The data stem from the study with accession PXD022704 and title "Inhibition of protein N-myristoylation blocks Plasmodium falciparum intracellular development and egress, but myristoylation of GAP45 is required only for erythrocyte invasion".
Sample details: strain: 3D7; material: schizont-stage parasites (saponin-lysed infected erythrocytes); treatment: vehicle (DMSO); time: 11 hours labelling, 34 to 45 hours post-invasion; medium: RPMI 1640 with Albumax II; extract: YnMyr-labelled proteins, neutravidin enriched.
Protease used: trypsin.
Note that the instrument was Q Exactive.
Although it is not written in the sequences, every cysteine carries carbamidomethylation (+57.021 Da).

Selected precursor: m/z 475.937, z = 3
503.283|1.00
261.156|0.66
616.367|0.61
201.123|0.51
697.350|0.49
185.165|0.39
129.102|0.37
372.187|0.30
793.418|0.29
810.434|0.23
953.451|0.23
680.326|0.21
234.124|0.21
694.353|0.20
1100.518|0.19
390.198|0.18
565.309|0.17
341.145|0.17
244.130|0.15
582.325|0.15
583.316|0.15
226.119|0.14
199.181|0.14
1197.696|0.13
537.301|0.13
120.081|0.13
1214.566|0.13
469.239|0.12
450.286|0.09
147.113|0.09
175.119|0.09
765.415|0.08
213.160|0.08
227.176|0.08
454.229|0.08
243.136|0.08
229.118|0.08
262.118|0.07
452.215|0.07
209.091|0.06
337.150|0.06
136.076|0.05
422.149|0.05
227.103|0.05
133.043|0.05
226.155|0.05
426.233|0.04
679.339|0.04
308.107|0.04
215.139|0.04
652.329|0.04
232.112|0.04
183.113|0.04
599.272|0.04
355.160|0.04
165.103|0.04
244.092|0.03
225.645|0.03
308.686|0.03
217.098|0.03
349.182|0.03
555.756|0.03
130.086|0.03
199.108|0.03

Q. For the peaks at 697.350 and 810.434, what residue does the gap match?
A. The observed gap, 113.084, agrees with the residue mass of leucine or isoleucine (L/I), 113.084.

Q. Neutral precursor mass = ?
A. From (m/z − 1.00728) × 3 we get 1424.789 Da.

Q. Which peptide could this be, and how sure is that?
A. DIKPENILLENK (very high)

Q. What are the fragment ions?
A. {"y1-H2O": 129.10, "y1-NH3": 130.09, "y1": 147.11, "internal-PE-CO": 199.11, "internal-IL-CO": 199.18, "a2": 201.12, "internal-PE-H2O": 209.09, "internal-KP": 226.16, "internal-PE": 227.10, "internal-IL": 227.18, "b2": 229.12, "y4-H2O 2+": 243.14, "internal-EN": 244.09, "y2-NH3": 244.13, "y2": 261.16, "y5 2+": 308.69, "internal-PEN": 341.15, "b6 2+": 349.18, "y3-H2O": 372.19, "y3": 390.20, "internal-PENI": 454.23, "internal-KPEN": 469.24, "y4": 503.28, "y5": 616.37, "b6-H2O": 679.34, "b6-NH3": 680.33, "b6": 697.35, "b7-NH3": 793.42, "b7": 810.43, "y10": 1197.70}
Apparently also in the isolation window: LVNFCVEDFKR (3+, m/z 476.24): y1 175.12, b2 213.16, y3 450.29, y4 565.31, y5 694.35, y7 953.45, y8 1100.52, y9 1214.57